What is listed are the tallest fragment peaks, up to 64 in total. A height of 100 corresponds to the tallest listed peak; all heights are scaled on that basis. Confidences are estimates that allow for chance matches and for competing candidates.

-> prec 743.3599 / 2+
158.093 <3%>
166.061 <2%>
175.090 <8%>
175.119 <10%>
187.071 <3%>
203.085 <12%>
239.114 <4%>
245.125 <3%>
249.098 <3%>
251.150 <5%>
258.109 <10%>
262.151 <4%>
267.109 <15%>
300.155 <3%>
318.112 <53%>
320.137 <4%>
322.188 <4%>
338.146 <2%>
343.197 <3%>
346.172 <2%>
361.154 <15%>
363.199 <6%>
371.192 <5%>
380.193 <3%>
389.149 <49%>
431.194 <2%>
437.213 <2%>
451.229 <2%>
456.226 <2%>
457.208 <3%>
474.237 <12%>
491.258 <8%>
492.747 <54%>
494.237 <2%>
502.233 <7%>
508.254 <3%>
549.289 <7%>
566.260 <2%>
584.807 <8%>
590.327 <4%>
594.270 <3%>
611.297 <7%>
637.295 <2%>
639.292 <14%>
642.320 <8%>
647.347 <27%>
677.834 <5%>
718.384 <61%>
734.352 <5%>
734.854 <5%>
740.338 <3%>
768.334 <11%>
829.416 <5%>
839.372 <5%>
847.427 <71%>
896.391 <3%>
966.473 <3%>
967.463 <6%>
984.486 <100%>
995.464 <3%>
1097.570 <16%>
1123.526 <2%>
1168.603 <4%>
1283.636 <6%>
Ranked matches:
1. MADAIHEAGVQTSR	near certain, 99%
Modifications: none
Molecular formula: C60H100N20O22S
Theoretical neutral mass: 1484.7042 Da
Precursor mass error: +0.7 ppm
Intensity explained: 97%
Bonds covered: 13 of 13
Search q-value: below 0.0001
Measured neutral mass: 1484.705 Da
Order not shown by the fragments: none
Marked peaks: y9 = 984.486 | y8 = 847.427 | y7 = 718.384 | y9++ = 492.747 | b3 = 318.112 | b4 = 389.149 | y6 = 647.347 | y10 = 1097.570 | internal HE = 267.109 | a4 = 361.154 | b6 = 639.292 | b2 = 203.085 | a5 = 474.237 | b7 = 768.334 | y1 = 175.119 | internal ADA = 258.109 | a2 = 175.090 | y11++ = 584.807 | y12++ = 642.320 | y4 = 491.258 | y10++ = 549.289 | b5 = 502.233 | a6 = 611.297 | y12 = 1283.636 | y9-NH3 = 967.463 | y3 = 363.199 | y13++ = 677.834 | y8-H2O = 829.416 | precursor-H2O++ 13C = 734.854 | b8 = 839.372 | precursor-H2O++ = 734.352 | internal ADAI = 371.192 | internal IH = 251.150 | y11 = 1168.603 | internal HEA-H2O = 320.137 | internal HE-CO = 239.114 | y2 = 262.151 | y5 = 590.327 | internal AIH = 322.188 | internal HE-H2O = 249.098 | internal DAI = 300.155 | b9 = 896.391 | internal AD = 187.071 | b10 = 995.464 | y9-H2O = 966.473 | internal IHE = 380.193 | a7 = 740.338 | y1-NH3 = 158.093 | y2-NH3 = 245.125 | internal HEA = 338.146 | internal AIHE = 451.229 | y3-NH3 = 346.172 | internal DAIH = 437.213 | b11 = 1123.526

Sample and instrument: Species listed for the study: Alteromonas macleodii and Ruegeria pomeroyi DSS-3. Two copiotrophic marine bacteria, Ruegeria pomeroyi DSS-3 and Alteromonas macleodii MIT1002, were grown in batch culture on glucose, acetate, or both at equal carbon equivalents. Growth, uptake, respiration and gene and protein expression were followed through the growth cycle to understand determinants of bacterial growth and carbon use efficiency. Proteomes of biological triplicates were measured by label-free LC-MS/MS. Sample details: strain: DSS-3; material: cells; medium: glucose + acetate. Digest: trypsin. Tandem mass spectra were obtained on Orbitrap Fusion.